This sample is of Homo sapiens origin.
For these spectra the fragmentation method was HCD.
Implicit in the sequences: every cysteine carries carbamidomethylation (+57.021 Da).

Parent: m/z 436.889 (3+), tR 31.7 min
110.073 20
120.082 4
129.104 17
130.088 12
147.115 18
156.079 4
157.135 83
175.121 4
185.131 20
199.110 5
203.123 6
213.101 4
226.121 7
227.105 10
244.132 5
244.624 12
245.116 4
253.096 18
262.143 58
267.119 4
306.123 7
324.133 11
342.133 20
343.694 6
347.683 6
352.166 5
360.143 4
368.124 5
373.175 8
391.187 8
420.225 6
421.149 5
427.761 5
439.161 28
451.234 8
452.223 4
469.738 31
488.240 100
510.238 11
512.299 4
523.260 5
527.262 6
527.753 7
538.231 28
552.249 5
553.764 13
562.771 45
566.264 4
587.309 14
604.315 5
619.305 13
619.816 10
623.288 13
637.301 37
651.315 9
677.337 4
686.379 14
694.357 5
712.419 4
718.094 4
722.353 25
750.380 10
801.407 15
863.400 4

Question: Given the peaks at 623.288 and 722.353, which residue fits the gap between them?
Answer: The spacing comes out at 99.065. That corresponds to valine (V), residue mass 99.068.

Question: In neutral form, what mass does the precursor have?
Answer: 1307.645 Da, the result of (m/z minus 1.00728) times 3.

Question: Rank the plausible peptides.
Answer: ALADHDVVPEDK, secure, 99%

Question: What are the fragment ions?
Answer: 110.073 [imm(H)], 129.104 [y1-H2O], 130.088 [y1-NH3], 147.115 [y1], 157.135 [a2], 185.131 [b2], 199.110 [int. PE-CO], 227.105 [int. PE], 244.132 [y2-H2O], 244.624 [y4^2+], 245.116 [y2-NH3], 253.096 [int. DH], 262.143 [y2], 324.133 [int. ADH], 342.133 [int. PED], 343.694 [y6^2+], 352.166 [int. HDV], 368.124 [int. DHD], 373.175 [y3-H2O], 391.187 [y3], 439.161 [int. ADHD], 451.234 [int. HDVV], 469.738 [y8^2+], 488.240 [y4], 553.764 [y10-H2O^2+], 562.771 [y10^2+], 587.309 [y5], 623.288 [b6], 686.379 [y6], 694.357 [a7], 722.353 [b7], 801.407 [y7]

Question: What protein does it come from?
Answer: Autoimmune regulator (AIRE, O43918), residues 31 to 42.

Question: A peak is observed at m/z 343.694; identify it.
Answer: That peak, m/z 343.694, is y6^2+: the last 6 residues (VVPEDK), charge 2+.

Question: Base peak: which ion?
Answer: Peak at m/z 488.240, assigned y4: the last 4 residues (PEDK), charge 1+.

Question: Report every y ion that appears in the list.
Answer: y1, y2, y3, y4, y5, y6, y7, y8 and y10.